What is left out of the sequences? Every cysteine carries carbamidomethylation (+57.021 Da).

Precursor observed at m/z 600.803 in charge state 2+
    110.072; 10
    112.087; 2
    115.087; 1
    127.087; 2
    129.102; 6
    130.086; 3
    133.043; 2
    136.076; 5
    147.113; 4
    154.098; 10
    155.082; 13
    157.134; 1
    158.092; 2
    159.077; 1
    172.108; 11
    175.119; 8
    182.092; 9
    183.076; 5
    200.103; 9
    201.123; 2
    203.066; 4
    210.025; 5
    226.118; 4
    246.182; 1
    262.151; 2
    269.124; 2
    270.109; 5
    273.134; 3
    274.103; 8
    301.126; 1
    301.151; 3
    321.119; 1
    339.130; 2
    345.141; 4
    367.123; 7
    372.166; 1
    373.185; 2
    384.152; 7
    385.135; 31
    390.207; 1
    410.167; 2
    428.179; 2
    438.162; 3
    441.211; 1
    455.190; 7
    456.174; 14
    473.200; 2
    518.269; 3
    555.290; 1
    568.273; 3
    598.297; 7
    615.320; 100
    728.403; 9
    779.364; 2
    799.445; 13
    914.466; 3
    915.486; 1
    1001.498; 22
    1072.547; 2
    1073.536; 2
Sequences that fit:
* QASDAIPQQSR [near certain, 99%]
Modifications: none
Molecular formula: C48H81N17O19
Monoisotopic mass: 1199.5895 Da
Share of listed intensity explained: 76%
Precursor neutral mass: 1199.591 Da
Fragment annotation:
imm R-NH3: 112.087
y1-NH3: 158.092
int. AS: 159.077
a2: 172.108
y1: 175.119
b2-H2O: 182.092
b2-NH3: 183.076
b2: 200.103
int. SD: 203.066
int. PQ: 226.118
y2: 262.151
b3-H2O: 269.124
b3-NH3: 270.109
int. ASD: 274.103
int. ASDA: 345.141
y3-NH3: 373.185
b4-H2O: 384.152
b4-NH3: 385.135
y3: 390.207
int. PQQS: 441.211
b5-H2O: 455.190
b5-NH3: 456.174
b5: 473.200
y4: 518.269
b6-H2O: 568.273
y5-NH3: 598.297
y5: 615.320
y6: 728.403
y7: 799.445
y8: 914.466
y9: 1001.498
y10: 1072.547

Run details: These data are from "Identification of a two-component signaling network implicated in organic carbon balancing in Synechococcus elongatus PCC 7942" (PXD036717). Biological source: Synechococcus elongatus PCC 7942 = FACHB-805. The sample: strain: PCC 7942; material: cells; genotype: sucrose export strain (CscB-SPS); extract: streptavidin-enriched biotinylated proteins; comparison: RpaA-APEX2 bait versus parent strain without fusion. Peptides were generated by digestion with trypsin. The spectra were recorded on Q Exactive. The software merged each recognised isotope cluster into one peak at charge 1.